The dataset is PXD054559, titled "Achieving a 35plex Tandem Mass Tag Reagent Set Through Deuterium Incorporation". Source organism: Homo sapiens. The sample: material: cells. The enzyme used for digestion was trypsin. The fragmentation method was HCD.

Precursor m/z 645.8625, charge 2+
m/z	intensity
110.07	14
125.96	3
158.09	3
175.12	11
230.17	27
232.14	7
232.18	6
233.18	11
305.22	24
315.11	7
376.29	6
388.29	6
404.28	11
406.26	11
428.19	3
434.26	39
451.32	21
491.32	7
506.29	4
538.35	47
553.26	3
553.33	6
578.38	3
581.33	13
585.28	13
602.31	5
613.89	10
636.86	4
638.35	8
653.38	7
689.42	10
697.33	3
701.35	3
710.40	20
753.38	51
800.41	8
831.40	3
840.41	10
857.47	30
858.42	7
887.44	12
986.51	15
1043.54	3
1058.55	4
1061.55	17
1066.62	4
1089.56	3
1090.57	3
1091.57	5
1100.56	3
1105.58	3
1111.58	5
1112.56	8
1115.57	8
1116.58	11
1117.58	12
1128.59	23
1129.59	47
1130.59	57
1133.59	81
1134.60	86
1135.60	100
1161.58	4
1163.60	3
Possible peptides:
1. [TMTpro]-VSPTPGC[Carbamidomethyl]IR	highly likely
Mods: a TMTpro tag on the N-terminus and carbamidomethylation on C7; Elemental formula: C49[13C]7H96N14[15N]2O16S; Mass error: +1.4 ppm; Intensity explained: 11%; Taxon: Homo sapiens; Neutral mass: 1289.710 Da; Order not shown by the fragments: P3-T4, P5-I8
Annotated peaks:
158.09,y1-NH3+
175.12,y1+
305.22,tag ion
376.29,a1+
404.28,b1+
491.32,b2+
585.28,y5-NH3+
602.31,y5+
636.86,p-H2O++
689.42,b4+
800.41,y7+
887.44,y8+